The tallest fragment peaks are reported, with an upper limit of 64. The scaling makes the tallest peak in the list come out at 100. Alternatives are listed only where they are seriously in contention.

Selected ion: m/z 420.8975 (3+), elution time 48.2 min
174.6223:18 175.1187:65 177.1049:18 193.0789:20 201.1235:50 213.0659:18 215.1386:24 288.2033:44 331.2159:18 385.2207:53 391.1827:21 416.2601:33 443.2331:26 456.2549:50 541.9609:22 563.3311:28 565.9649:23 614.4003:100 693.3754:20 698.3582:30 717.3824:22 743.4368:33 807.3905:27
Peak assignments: y1 +R = 175.1187, y2 +I = 288.2033, y3 +Q = 416.2601, y4 +F = 563.3311, b3 +RVE = 385.2207, b4 +A = 456.2549, b6 +QN = 698.3582
Rank 1: RVEAQNFQIR - 99%
PTMs: none | Calculated mass: 1259.6735 Da | Error: -2.2 ppm | Explained intensity: 40% | Backbone bonds with an ion: 6 of 9 | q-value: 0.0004 | Neutral mass: 1259.671 Da

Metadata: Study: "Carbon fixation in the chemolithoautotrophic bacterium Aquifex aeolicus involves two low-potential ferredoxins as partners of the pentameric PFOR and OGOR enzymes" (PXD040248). The sample originates from Aquifex aeolicus. Sample details: strain: VF5; material: cells; medium: SME mineral medium with H2/CO2 and thiosulfate; time: late exponential phase; extract: soluble fraction. Protein cleavage by trypsin. Instrument: Q Exactive, HCD.